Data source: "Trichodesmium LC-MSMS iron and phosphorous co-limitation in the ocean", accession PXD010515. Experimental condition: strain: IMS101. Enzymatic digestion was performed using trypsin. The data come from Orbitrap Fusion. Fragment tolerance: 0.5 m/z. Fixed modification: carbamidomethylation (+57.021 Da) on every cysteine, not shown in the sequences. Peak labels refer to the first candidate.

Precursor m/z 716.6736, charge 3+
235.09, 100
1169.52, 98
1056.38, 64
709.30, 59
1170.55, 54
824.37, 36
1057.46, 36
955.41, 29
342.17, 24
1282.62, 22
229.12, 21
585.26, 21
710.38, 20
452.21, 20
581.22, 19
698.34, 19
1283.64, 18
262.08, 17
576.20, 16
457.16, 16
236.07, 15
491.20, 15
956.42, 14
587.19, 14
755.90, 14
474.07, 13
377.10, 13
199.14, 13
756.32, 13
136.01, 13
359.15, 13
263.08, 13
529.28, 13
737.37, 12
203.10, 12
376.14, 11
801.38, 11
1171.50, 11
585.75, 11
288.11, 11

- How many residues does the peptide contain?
  The peptide has 17 residues.

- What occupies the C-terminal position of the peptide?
  R = arginine.

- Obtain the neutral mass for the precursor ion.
  2146.999 Da, from (m/z − 1.00728) × 3.

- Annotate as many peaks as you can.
  136.01: immonium Y
235.09: a2+
359.15: b3-H2O+
377.10: b3+
452.21: y3+
474.07: b4-NH3+
491.20: b4+
581.22: y4+
585.26: y9++
698.34: y11++
709.30: y5+
710.38: y5+ 13C
755.90: y12++
824.37: y6+
955.41: y7+
956.42: y7+ 13C
1056.38: y8+
1057.46: y8+ 13C
1169.52: y9+
1170.55: y9+ 13C
1282.62: y10+
1283.64: y10+ 13C

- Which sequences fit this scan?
  * DFNNFDLILTMDKENYR, very high, 99%

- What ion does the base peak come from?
  m/z 235.09 is labelled a2+, which refers to the first 2 residues (DF), charge 1+, minus CO.

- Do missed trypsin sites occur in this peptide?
  The count is 1, after K13.

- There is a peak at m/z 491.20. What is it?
  m/z 491.20 is due to b4+, that is, the first 4 residues (DFNN), charge 1+.

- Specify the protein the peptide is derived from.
  protein-tyrosine-phosphatase (Tery_4026, Q10XI0), residues 78 to 94.